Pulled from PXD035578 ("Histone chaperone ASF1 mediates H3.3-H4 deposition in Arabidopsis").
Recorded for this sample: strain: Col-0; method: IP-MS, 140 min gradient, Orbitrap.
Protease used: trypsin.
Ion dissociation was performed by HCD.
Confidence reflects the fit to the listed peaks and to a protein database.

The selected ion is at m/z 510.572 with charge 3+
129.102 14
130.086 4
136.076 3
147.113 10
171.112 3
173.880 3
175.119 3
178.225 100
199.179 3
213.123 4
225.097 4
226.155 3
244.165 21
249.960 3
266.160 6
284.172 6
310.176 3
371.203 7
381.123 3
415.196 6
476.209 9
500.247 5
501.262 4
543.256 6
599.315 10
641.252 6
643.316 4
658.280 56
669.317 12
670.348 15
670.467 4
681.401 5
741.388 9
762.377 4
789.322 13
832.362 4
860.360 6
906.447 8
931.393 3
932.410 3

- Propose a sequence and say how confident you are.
  REEQDMAAVESHK (0.99)

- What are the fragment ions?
  147.113 y1 +K; 284.172 y2 +H; 371.203 y3 +S; 500.247 y4 +E; 599.315 y5 +V; 670.348 y6 +A; 741.388 y7 +A; 415.196 b3 +REE; 543.256 b4 +Q; 658.280 b5 +D; 789.322 b6 +M; 860.360 b7 +A; 931.393 b8 +A; 129.102 y1-H2O; 130.086 y1-NH3; 266.160 y2-H2O; 641.252 b5-NH3; 832.362 a7; 171.112 internal AV; 225.097 internal SH

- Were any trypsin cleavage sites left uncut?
  No cut occurred after R1, so the count is 1.

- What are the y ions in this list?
  y1, y2, y3, y4, y5, y6 and y7.

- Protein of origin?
  3-ketoacyl-CoA thiolase 5, peroxisomal (KAT5, Q570C8), residues 212 to 224 (other genes whose proteins hold it: 3).

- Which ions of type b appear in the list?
  b3, b4, b5, b6, b7 and b8.